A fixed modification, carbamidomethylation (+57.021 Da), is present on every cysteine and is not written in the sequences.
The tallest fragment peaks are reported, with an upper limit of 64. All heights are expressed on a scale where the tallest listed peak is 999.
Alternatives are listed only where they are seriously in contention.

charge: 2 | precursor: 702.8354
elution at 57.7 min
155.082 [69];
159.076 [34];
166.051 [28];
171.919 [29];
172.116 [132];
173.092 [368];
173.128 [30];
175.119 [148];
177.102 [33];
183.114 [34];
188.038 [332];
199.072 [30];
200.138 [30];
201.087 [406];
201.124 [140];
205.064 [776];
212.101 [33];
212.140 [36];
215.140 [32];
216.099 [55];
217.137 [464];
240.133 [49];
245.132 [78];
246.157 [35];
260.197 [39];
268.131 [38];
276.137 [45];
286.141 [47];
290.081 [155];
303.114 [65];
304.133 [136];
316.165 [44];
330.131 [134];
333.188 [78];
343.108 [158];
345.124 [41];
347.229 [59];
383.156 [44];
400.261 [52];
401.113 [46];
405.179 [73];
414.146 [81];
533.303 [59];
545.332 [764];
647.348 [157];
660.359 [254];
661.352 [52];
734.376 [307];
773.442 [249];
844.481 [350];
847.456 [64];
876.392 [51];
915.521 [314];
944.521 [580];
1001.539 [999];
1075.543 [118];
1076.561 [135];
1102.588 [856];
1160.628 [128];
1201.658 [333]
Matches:
#1 AEECAALDPTSIK (prob. 99%)
Modifications: only the fixed ones
Molecular formula: C58H97N15O23S
Bonds covered: 9 of 12
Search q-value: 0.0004
Protein match: Sulfolipid biosynthesis protein (SQDB1, B8C7K5)
Protein positions: 446-458
Fragment ions:
ion	m/z
y5	545.332
b2	201.087
a2	173.092
y8	844.481
y9	915.521
y6	660.359
y7	773.442
b3	330.131
y10	1075.543
int. CAA	303.114
y3	347.229
int. PTS	286.141
y2	260.197
int. PTS-H2O	268.131

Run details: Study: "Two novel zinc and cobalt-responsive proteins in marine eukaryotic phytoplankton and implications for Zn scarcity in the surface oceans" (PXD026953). Experimental condition: organism: Thalassiosira pseudonana; strain: CCMP1335; material: whole cells; treatment: cobalt added (no zinc); time: log phase; medium: EDTA-buffered trace metal seawater medium. The digestion used trypsin. For these measurements the instrument was Q Exactive.